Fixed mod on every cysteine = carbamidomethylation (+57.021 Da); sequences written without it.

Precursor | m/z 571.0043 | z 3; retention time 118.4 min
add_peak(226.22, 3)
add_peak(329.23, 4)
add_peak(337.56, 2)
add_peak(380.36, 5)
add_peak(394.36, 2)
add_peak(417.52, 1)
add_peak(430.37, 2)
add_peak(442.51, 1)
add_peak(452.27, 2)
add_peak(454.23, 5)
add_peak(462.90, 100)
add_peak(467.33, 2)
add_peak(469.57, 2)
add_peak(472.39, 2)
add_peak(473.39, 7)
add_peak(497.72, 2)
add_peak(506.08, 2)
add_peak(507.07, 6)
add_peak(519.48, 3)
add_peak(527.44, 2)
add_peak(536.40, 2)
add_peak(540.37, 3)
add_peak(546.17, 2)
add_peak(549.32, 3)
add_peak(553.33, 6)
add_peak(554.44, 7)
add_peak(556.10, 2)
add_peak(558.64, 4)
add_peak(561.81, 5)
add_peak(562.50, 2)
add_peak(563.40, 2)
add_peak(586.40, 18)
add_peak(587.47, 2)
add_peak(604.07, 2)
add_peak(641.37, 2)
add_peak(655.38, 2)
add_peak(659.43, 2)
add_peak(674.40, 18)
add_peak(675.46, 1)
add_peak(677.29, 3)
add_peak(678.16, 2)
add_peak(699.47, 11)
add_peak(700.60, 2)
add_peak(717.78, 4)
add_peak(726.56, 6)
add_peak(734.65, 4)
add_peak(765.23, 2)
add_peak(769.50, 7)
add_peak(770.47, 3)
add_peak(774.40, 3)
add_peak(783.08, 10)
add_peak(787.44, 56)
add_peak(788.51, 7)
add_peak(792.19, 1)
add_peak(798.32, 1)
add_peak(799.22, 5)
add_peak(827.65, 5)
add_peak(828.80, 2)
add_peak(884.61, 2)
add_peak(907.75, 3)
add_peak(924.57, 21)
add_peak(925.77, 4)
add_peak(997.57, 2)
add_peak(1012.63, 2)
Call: KTSIDELPQLLNVLK
ID confidence: secure, 99%
Not ruled out: -
PTMs: none
Formula: C77H135N19O24
Share of listed intensity explained: 69%
Bonds covered: 8 of 14
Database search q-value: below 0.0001
Source protein: Capsular polysaccharide biosynthesis protein CapM (capM, A0A0H3K671)
Taxon: Staphylococcus aureus
Stretches of unproven order: K1-I4, D5-E6, N12-V13, L14-K15
Assigned peaks: b7²⁺ = 394.36, y8²⁺ = 462.90, y4 = 473.39, y9²⁺ = 519.48, y5 = 586.40, y5 iso1 = 587.47, y11²⁺ = 641.37, b6 = 674.40, b6 iso1 = 675.46, y6 = 699.47, y6 iso1 = 700.60, b13²⁺ = 726.56, b14²⁺ or y14-H2O²⁺ = 783.08, b7 = 787.44, b7 iso1 = 788.51, y7 = 827.65, y7 iso1 = 828.80, y8 = 924.57, y8 iso1 = 925.77, b9 = 1012.63

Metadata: Sample species: Staphylococcus aureus subsp. aureus str. Newman. The sample: strain: Newman; material: cells; medium: chemically defined medium without methionine; treatment: methionine addition after methionine deprivation; dose: 10 mM methionine; time: 240 min after methionine addition; method: Orbitrap Elite, label-free. The digestion used trypsin. Ion dissociation was performed by CID. Fragment m/z values are accurate only to about 0.5.